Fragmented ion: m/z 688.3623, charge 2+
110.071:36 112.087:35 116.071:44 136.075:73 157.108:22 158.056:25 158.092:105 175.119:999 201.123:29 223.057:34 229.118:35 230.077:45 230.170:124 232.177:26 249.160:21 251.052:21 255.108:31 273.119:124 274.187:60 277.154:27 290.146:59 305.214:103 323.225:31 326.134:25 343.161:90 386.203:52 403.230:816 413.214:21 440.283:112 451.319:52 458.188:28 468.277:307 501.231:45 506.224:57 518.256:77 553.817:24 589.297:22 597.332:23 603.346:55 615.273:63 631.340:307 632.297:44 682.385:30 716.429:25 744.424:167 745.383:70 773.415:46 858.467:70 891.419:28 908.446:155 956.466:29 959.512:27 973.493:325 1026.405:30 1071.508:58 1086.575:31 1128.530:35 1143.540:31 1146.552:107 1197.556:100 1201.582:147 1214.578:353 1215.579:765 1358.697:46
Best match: [TMTpro]-YYLNDLDR (99%)
Modified residues: a TMTpro tag on the N-terminus; Monoisotopic mass: 1374.7104 Da; Bond coverage: 7 of 7; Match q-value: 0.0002; Precursor neutral mass: 1374.710 Da; Order taken from the database: none
Peak annotations:
110.071 36 n/a
112.087 35 imm R-NH3
116.071 44 n/a
136.075 73 imm Y
157.108 22 y_1-H2O
158.056 25 n/a
158.092 105 y_1-NH3
175.119 999 y_1
201.123 29 int(DL-CO)
223.057 34 n/a
229.118 35 int(DL)
230.077 45 int(ND)
230.170 124 n/a
232.177 26 n/a
249.160 21 int(YL-CO)
251.052 21 n/a
255.108 31 n/a
273.119 124 y_2-NH3
274.187 60 n/a
277.154 27 int(YL)
290.146 59 y_2
305.214 103 intact tag
323.225 31 n/a
326.134 25 n/a
343.161 90 int(LND)
386.203 52 y_3-NH3
403.230 816 y_3
413.214 21 n/a
440.283 112 a_1
451.319 52 n/a
458.188 28 int(NDLD)
468.277 307 b_1
501.231 45 y_4-NH3
506.224 57 int(YLND)
518.256 77 y_4
553.817 24 n/a
589.297 22 n/a
597.332 23 n/a
603.346 55 a_2
615.273 63 y_5-NH3
631.340 307 b_2
632.297 44 y_5
682.385 30 n/a
716.429 25 a_3
744.424 167 b_3
745.383 70 y_6
773.415 46 n/a
858.467 70 b_4
891.419 28 y_7-NH3
908.446 155 y_7
956.466 29 b_5-NH3
959.512 27 n/a
973.493 325 b_5
1026.405 30 n/a
1071.508 58 n/a
1086.575 31 b_6
1128.530 35 n/a
1143.540 31 n/a
1146.552 107 n/a
1197.556 100 n/a
1201.582 147 n/a
1214.578 353 n/a
1215.579 765 n/a
1358.697 46 n/a

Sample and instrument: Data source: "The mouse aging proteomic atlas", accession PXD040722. The origin of the sample is Mus musculus. Experimental condition: strain: C57BL/6J; genotype: wild type; mixed in run: ages 6, 15, 24 and 30 months. The enzyme used for digestion was trypsin. Instrument: Orbitrap Fusion Lumos.